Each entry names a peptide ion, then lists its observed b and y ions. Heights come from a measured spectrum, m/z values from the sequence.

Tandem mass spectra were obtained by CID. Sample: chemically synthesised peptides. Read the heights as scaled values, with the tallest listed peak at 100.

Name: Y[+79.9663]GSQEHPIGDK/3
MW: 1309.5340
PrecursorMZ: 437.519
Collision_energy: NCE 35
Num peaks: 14
265.153 3 y5^2
301.058 40 b2
333.682 5 y6^2
388.090 4 b3
391.629 1 b6^2
398.203 8 y7^2
462.233 6 y8^2
496.697 100 b8^2
505.749 25 y9^2
516.149 1 b4
525.208 2 b9^2
529.298 1 y5
534.259 10 y10^2
582.721 1 b10^2

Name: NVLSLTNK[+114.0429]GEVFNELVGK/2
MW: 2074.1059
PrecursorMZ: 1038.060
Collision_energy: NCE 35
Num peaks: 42
303.203 6 y3
327.203 7 b3
414.235 7 b4
416.287 14 y4
527.319 5 b5
545.329 9 y5
546.290 2 y10^2
628.366 7 b6
659.372 25 y6
667.359 3 y11^2
708.878 2 b12^2
724.381 8 y12^2
742.409 6 b7
765.899 4 b13^2
774.904 10 y13^2
806.441 55 y7
830.420 9 b14^2
831.446 14 y14^2
874.963 19 y15^2
886.963 3 b15^2
905.509 39 y8
931.505 23 y16^2
936.497 5 b16^2
965.007 2 b17^2
981.039 30 y17^2
984.547 30 b8
1041.569 2 b9
1091.573 100 y10
1170.611 14 b10
1269.680 19 b11
1333.711 32 y11
1416.748 11 b12
1447.754 35 y12
1530.791 7 b13
1548.802 42 y13
1659.834 11 b14
1661.886 12 y14
1748.918 13 y15
1772.918 10 b15
1862.002 3 y16
1871.986 19 b16
1929.008 1 b17

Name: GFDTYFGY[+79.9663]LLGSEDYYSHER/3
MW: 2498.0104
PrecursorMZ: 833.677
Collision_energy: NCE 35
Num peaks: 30
320.124 4 b3
346.162 1 y5^2
421.172 4 b4
427.693 2 y6^2
441.220 3 y3
485.207 2 y7^2
528.253 3 y4
549.728 3 y8^2
584.235 10 b5
593.244 5 y9^2
621.755 20 y10^2
678.297 16 y11^2
691.316 10 y5
731.304 10 b6
734.839 10 y12^2
788.325 7 b7
854.379 6 y6
856.354 6 y13^2
884.864 41 y14^2
958.399 100 y15^2
969.406 3 y7
1031.355 4 b8
1039.930 37 y16^2
1090.454 22 y17^2
1098.449 3 y8
1147.968 46 y18^2
1162.957 6 b19^2
1185.481 3 y9
1242.502 2 y10
1257.523 4 b10

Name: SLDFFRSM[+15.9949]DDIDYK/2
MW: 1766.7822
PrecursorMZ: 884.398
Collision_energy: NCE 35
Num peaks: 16
310.176 54 y2
425.203 8 y3
538.287 29 y4
653.314 42 y5
726.827 50 y11^2
729.814 4 b12^2
766.388 8 b6
768.341 4 y6
784.340 8 y12^2
840.882 25 y13^2
1002.408 4 y8
1115.483 38 b9
1230.510 42 b10
1343.594 12 b11
1458.621 100 b12
1621.684 12 b13

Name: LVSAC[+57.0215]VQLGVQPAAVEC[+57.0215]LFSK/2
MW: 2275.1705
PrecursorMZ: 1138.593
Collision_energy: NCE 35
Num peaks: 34
381.213 3 y3
494.297 3 y4
531.260 2 b5
630.328 4 b6
654.328 6 y5
758.387 6 b7
759.903 2 y14^2
783.371 16 y6
823.932 1 y15^2
871.471 16 b8
873.466 3 y16^2
882.439 13 y7
928.492 9 b9
953.476 13 y8
989.000 2 y18^2
1024.513 4 y9
1027.560 31 b10
1032.516 8 y19^2
1082.050 2 y20^2
1121.566 100 y10
1155.619 11 b11
1249.625 63 y11
1252.672 1 b12
1323.709 5 b13
1348.693 15 y12
1394.746 7 b14
1405.714 63 y13
1493.814 6 b15
1518.798 20 y14
1622.857 2 b16
1646.857 12 y15
1745.925 3 y16
1782.888 2 b17
1895.972 1 b18

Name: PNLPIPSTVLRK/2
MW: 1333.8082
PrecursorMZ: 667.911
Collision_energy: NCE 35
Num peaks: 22
212.103 19 b2
303.214 1 y2
325.187 27 b3
400.753 2 y7^2
416.298 2 y3
422.240 3 b4
505.821 6 y9^2
515.366 3 y4
535.324 12 b5
562.364 17 y10^2
594.859 3 b11^2
616.414 2 y5
619.385 4 y11^2
632.377 1 b6
703.446 1 y6
800.499 46 y7
913.583 4 y8
919.525 1 b9
1010.636 100 y9
1032.609 1 b10
1123.720 8 y10
1188.710 2 b11

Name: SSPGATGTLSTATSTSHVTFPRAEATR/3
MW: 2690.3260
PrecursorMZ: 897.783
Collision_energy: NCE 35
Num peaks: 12
830.924 20 y15^2
866.442 20 y16^2
916.966 30 y17^2
960.463 90 b11
1017.024 40 y19^2
1067.548 30 y20^2
1096.059 40 y21^2
1146.583 100 y22^2
1147.622 20 y10
1182.101 10 y23^2
1210.612 30 y24^2
1259.114 40 b26^2

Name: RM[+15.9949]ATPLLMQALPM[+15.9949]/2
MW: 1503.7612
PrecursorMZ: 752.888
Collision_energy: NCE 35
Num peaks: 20
263.106 34 y2
376.190 4 y3
447.227 1 y4
465.749 1 b8^2
476.229 5 b4
529.778 2 b9^2
575.286 3 y5
621.839 17 b11^2
670.365 4 b12^2
686.365 5 b6
706.326 4 y6
799.449 6 b7
819.410 2 y7
930.490 7 b8
1029.547 5 y9
1058.549 4 b9
1129.586 8 b10
1130.595 4 y10
1242.670 100 b11
1339.723 1 b12

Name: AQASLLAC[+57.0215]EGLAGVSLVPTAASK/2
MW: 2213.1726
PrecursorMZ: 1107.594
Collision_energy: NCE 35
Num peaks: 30
376.219 2 y4
574.320 100 y6
584.340 2 b6
655.377 3 b7
673.388 23 y7
786.472 9 y8
815.408 1 b8
873.504 51 y9
944.451 5 b9
972.572 10 y10
1001.472 3 b10
1008.046 1 y21^2
1029.594 51 y11
1072.075 2 y22^2
1100.631 5 y12
1114.556 2 b11
1185.593 19 b12
1213.715 5 y13
1242.615 6 b13
1270.737 15 y14
1341.683 25 b14
1399.779 6 y15
1428.715 5 b15
1541.799 7 b16
1559.810 9 y16
1630.847 8 y17
1640.868 45 b17
1743.931 3 y18
1910.005 2 b20
1981.042 2 b21

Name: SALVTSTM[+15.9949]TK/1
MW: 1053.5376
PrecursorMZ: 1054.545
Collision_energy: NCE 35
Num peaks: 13
371.229 9 b4
395.196 28 y3
472.277 15 b5
496.244 33 y4
559.309 9 b6
583.276 54 y5
660.356 13 b7
684.323 100 y6
783.392 40 y7
807.392 12 b8
896.476 33 y8
908.439 70 b9
967.513 4 y9

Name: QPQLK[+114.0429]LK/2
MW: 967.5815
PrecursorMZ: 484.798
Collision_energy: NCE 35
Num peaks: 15
147.113 18 y1
226.119 4 b2
260.197 76 y2
354.177 7 b3
355.203 4 b5^2
372.242 31 y5^2
411.745 9 b6^2
420.769 7 y6^2
467.261 100 b4
502.335 35 y3
615.419 28 y4
709.399 5 b5
743.477 10 y5
822.483 9 b6
840.530 5 y6

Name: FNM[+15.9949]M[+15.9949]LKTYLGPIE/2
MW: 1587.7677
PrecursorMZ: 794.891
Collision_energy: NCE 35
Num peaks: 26
261.145 2 y2
262.119 3 b2
358.197 23 y3
409.154 5 b3
415.219 47 y4
517.300 1 y9^2
528.303 20 y5
531.243 2 b8^2
556.189 6 b4
587.785 6 b9^2
590.818 6 y10^2
616.296 4 b10^2
664.335 20 y11^2
664.823 33 b11^2
669.273 22 b5
691.366 10 y6
721.357 87 y12^2
898.416 10 b7
920.509 30 y8
1033.593 12 y9
1061.479 34 b8
1174.563 100 b9
1180.628 10 y10
1231.585 51 b10
1327.664 4 y11
1328.638 3 b11

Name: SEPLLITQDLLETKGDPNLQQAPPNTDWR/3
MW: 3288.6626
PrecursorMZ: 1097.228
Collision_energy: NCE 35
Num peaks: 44
361.198 3 y2
427.219 1 b4
443.214 2 y7^2
540.303 5 b5
653.387 5 b6
754.435 2 b7
768.881 20 y13^2
788.369 5 y6
826.395 2 y14^2
854.906 5 y15^2
877.465 3 b16^2
882.493 2 b8
885.421 100 y7
918.953 10 y16^2
925.991 1 b17^2
956.458 17 y8
969.477 12 y17^2
983.012 2 b18^2
997.520 2 b9
1033.998 12 y18^2
1039.554 4 b19^2
1084.517 6 y9
1110.604 3 b10
1147.082 5 y20^2
1167.613 11 b21^2
1203.132 60 b22^2
1204.596 22 y21^2
1212.576 7 y10
1223.688 4 b11
1251.658 2 b23^2
1268.625 7 y22^2
1300.184 1 b24^2
1319.149 50 y23^2
1325.660 2 y11
1352.731 6 b12
1357.206 1 b25^2
1375.691 31 y24^2
1407.730 2 b26^2
1432.233 14 y25^2
1453.778 3 b13
1465.243 4 b27^2
1536.755 11 y13
1581.873 3 b14
1753.922 11 b16

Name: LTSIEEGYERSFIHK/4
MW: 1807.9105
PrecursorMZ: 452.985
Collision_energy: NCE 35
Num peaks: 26
142.589 4 y2^2
199.132 2 y3^2
215.139 16 b2
284.172 7 y2
302.171 2 b3
360.526 11 y8^3
379.533 39 y9^3
394.232 4 y6^2
397.256 21 y3
415.255 14 b4
458.754 9 y7^2
465.561 4 y11^3
503.256 9 y12^3
532.267 100 y13^3
540.285 32 y8^2
544.298 25 b5
554.942 5 b14^3
565.949 36 y14^3
568.796 98 y9^2
631.356 5 y5
633.317 64 y10^2
673.340 2 b6
697.839 34 y11^2
706.838 4 b12^2
730.362 4 b7
754.381 4 y12^2